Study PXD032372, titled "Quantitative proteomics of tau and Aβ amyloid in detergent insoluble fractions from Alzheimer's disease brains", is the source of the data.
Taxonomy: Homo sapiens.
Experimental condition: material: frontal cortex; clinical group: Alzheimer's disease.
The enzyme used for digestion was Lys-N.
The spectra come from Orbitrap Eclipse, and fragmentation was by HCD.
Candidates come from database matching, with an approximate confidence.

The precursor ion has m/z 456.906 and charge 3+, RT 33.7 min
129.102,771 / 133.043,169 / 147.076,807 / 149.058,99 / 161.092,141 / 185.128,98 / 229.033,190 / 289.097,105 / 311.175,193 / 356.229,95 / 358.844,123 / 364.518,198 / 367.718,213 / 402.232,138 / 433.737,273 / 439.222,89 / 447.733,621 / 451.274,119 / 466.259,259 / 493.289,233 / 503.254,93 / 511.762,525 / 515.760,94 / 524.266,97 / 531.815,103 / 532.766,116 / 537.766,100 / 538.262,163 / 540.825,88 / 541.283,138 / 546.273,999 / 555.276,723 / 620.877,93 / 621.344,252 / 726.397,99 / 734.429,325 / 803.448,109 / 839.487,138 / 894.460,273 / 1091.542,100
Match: KGAVHQLC[Carbamidomethyl]QSLAG
Confidence: secure, 99%
Modified residues: carbamidomethylation on C8
Monoisotopic mass: 1367.6980 Da
Bonds covered: 8 of 12
Protein match: Dihydropteridine reductase (QDPR, P09417)
Stretches of unproven order: K1-V4, A12-G13
Annotated peaks:
133.043 → imm. C(cam)
147.076 → y2
185.128 → internal LA
289.097 → internal C[Carbamidomethyl]Q
311.175 → b6++
356.229 → b4
367.718 → b7++
439.222 → b8-NH3++
447.733 → b8++
493.289 → b5
503.254 → b9-NH3++
511.762 → b9++
546.273 → b10-H2O++
555.276 → b10++
621.344 → b6
734.429 → b7
894.460 → b8
1091.542 → b10-H2O